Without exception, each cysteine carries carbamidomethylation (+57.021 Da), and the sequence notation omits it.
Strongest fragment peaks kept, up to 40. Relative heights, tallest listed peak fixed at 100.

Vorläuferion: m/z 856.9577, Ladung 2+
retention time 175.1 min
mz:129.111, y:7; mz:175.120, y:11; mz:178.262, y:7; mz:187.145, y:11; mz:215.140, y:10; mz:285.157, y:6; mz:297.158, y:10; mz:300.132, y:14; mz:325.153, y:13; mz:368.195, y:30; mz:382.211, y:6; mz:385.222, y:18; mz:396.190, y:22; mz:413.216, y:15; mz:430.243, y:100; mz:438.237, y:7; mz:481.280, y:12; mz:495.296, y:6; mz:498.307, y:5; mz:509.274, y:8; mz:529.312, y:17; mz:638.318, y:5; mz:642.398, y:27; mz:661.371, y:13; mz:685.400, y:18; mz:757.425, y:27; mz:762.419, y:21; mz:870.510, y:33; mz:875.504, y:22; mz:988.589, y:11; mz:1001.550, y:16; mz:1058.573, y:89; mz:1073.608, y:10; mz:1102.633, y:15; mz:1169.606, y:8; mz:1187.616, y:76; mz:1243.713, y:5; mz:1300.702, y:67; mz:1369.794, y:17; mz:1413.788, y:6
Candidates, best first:
#1 AGNGLLEGMLDLVPSAR [99%]
Modified residues: none
Chemical formula: C73H125N21O24S
Calculated monoisotopic mass: 1711.8927 Da
Precursor error: +4.8 ppm
Intensity explained: 69%
Bonds covered: 11 of 16
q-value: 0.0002
Protein match: Uracil phosphoribosyltransferase (upp, B3PXN0)
Position in protein: 80-96
Organism: Rhizobium etli
Labelled peaks:
175.12	y1
430.24	y4
529.31	y5
642.40	y6
757.43	y7
870.51	y8
1001.55	y9
1058.57	y10
1187.62	y11
1300.70	y12
1413.79	y13
300.13	b4
413.22	b5
1169.61	y11-H2O
396.19	b5-NH3
509.27	b6-NH3
638.32	b7-NH3
385.22	a5
285.16	int NGL

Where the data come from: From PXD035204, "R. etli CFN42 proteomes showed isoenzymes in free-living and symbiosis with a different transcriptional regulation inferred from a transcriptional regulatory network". The sample material stems from Rhizobium etli CFN 42. Recorded for this sample: strain: CFN42; material: bacteroids from root nodules; setting: symbiosis with Phaseolus vulgaris; time: 18 days post-inoculation. Enzyme used for proteolysis: trypsin. Spectra from LTQ, fragmentation method HCD.